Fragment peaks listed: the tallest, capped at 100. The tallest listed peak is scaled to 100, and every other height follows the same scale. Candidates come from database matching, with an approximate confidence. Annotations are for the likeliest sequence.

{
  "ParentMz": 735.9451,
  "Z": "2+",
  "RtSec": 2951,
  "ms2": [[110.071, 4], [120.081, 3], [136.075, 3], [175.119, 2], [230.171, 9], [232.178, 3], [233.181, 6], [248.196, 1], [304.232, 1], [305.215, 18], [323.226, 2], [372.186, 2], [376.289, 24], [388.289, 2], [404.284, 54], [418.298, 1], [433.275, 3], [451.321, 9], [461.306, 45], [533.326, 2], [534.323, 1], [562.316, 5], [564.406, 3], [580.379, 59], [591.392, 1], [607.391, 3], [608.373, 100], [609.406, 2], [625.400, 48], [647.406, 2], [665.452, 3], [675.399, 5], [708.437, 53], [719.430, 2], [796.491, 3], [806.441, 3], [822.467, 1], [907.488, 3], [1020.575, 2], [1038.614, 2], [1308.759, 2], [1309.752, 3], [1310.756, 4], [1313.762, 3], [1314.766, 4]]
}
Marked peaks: intact tag = 305.215 | b1+ = 433.275 | y1+ = 451.321 | a2+ = 534.323 | b2+ = 562.316 | y2+ = 564.406 | a3+ = 647.406 | y3+ = 665.452 | b3+ = 675.399 | y4+ = 796.491 | b4+ = 806.441 | b5+ = 907.488 | b6+ = 1020.575 | y6+ = 1038.614
Assignment: [TMTpro]-QEIMTLK[TMTpro] [90%]
Modifications: a TMTpro tag on the N-terminus and a TMTpro tag on K7; Calculated mass: 1469.8773 Da; Precursor error: -1.1 ppm; Explained intensity: 12%; Bond coverage: 6 of 6; Protein's organism: Homo sapiens; Measured neutral mass: 1469.876 Da

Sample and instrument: The sample originates from Homo sapiens. The sample: material: cells. The digesting enzyme was trypsin. Fragmented by HCD.